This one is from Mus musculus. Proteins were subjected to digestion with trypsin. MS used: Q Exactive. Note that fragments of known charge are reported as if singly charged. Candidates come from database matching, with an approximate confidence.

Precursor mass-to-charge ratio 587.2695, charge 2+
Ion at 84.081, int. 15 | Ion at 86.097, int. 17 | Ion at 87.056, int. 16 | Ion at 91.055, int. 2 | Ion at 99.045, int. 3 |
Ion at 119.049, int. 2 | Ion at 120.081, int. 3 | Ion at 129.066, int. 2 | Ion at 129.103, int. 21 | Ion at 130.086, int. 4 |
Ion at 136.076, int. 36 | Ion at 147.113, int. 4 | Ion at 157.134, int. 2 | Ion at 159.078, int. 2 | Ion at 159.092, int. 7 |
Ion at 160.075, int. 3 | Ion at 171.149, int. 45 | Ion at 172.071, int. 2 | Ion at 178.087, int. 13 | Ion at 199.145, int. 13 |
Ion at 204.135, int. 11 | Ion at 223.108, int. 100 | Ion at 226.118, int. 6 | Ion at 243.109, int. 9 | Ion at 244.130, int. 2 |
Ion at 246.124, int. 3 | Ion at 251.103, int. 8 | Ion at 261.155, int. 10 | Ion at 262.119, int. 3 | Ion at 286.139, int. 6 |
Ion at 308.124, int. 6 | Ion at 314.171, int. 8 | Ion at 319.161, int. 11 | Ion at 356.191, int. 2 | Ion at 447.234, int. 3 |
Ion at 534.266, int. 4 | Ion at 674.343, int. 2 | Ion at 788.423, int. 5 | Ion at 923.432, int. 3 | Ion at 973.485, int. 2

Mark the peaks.
147.113 y1, 261.155 y2, 447.234 y3, 534.266 y4, 923.432 y8, 251.103 b2, 308.124 b3, 129.103 y1-H2O, 130.086 y1-NH3, 244.130 y2-NH3, 223.108 a2, 129.066 int. GA, 243.109 int. GAN, 262.119 int. NF, 84.081 imm(K-NH3), 87.056 imm(N), 120.081 imm(F), 136.076 imm(Y), 159.092 imm(W)

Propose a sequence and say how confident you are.
SYGANFSWNK [99%]

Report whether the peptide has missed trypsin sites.
No, none.

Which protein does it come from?
NADH dehydrogenase [ubiquinone] iron-sulfur protein 4, mitochondrial (Ndufs4, Q9CXZ1), residues 159 to 168.